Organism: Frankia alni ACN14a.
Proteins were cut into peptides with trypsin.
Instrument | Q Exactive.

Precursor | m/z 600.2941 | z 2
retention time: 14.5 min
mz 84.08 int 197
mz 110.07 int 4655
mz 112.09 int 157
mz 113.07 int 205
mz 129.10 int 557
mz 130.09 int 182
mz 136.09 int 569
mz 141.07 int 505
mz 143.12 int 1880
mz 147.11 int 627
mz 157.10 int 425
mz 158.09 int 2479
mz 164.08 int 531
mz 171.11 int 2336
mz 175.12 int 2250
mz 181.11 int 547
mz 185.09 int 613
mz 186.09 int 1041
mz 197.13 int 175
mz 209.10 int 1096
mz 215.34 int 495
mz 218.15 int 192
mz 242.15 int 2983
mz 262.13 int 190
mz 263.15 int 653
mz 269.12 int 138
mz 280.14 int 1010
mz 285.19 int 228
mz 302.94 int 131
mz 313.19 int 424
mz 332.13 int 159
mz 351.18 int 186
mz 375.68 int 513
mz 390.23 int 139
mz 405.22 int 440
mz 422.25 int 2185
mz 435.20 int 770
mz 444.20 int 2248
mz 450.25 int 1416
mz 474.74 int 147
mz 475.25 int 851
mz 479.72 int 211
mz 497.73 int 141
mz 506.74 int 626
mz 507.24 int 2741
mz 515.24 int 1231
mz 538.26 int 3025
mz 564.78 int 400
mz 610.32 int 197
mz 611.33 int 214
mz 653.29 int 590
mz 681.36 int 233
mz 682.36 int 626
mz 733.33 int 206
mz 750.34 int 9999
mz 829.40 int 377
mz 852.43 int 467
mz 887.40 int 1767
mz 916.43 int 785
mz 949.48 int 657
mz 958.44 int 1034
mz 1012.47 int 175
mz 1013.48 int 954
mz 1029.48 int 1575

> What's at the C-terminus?
Arginine, written R.

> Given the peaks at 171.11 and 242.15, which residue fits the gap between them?
Here the gap is 71.04, a match for alanine (A) with its residue mass of 71.04.

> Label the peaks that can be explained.
175.12 (y_1 +R); 538.26 (y_4 +AYE); 653.29 (y_5 +D); 750.34 (y_6 +P); 375.68 (y_6++); 887.40 (y_7 +H); 444.20 (y_7++); 958.44 (y_8 +A); 479.72 (y_8++); 1029.48 (y_9 +A); 515.24 (y_9++); 564.78 (y_10++ +V); 171.11 (b_2 +AV); 242.15 (b_3 +A); 313.19 (b_4 +A); 450.25 (b_5 +H); 158.09 (y_1-NH3); 435.20 (y_7-H2O++); 143.12 (a_2); 285.19 (a_4); 422.25 (a_5); 181.11 (internal AH-CO); 209.10 (internal AH); 280.14 (internal AAH); 110.07 (imm. H); 112.09 (imm. R-NH3)

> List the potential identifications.
#1 AVAAHPDAYER, probability 99%

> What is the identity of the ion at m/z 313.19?
For m/z 313.19, the assignment is b_4: the first 4 residues (AVAA), charge 1+.

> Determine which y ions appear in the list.
y1, y4, y5, y6, y7, y8, y9 and y10.